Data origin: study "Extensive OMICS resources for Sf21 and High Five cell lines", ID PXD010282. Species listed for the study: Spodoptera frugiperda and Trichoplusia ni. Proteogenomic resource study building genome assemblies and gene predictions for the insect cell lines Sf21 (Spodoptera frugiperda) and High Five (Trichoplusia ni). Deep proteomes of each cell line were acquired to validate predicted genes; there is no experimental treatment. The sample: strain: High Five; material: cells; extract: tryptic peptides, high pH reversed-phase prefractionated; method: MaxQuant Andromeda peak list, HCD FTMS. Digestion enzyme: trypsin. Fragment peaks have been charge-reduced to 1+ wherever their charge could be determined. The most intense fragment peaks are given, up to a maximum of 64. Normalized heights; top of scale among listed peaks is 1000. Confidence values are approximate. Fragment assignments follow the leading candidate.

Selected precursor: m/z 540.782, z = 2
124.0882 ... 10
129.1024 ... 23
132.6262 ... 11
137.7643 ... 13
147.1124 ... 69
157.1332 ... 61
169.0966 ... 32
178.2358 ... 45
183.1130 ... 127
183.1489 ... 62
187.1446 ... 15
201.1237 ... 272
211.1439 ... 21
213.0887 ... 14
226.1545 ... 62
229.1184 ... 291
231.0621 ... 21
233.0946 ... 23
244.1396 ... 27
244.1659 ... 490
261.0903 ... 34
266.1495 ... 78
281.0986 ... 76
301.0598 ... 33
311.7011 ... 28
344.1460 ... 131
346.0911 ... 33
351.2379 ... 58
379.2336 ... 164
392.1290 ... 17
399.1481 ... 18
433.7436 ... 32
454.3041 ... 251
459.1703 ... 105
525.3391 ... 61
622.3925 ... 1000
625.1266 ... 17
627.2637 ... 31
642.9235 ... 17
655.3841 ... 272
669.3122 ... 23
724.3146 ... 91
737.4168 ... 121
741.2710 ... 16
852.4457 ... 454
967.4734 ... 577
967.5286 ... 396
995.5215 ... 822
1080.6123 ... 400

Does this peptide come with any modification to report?
No reportable modification.

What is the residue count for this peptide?
A total of 10 residues.

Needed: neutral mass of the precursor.
1079.549 Da, from (m/z − 1.00728) × 2.

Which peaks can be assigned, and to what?
y1 +K = 147.1124; y2 +P = 244.1659; y4 +PI = 454.3041; y5 +A = 525.3391; y6 +P = 622.3925; y6(2+) = 311.7011; y7 +D = 737.4168; y8 +D = 852.4457; y9 +D = 967.4734; b2 +LD = 229.1184; b3 +D = 344.1460; b4 +D = 459.1703; b6 +PA = 627.2637; b7 +P = 724.3146; y1-H2O = 129.1024; y2-H2O = 226.1545; a2 = 201.1237; int(PA) = 169.0966; int(PI-CO) = 183.1489; int(PI) = 211.1439; int(DP) = 213.0887; int(DD) = 231.0621; int(PAP) = 266.1495; int(DDD) = 346.0911; int(PAPI) = 379.2336; int(DDPA) = 399.1481

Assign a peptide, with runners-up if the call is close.
LDDDPAPIPK
Posterior probability: 0.99

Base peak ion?
m/z 622.3925 is y6: the last 6 residues (PAPIPK), charge 1+.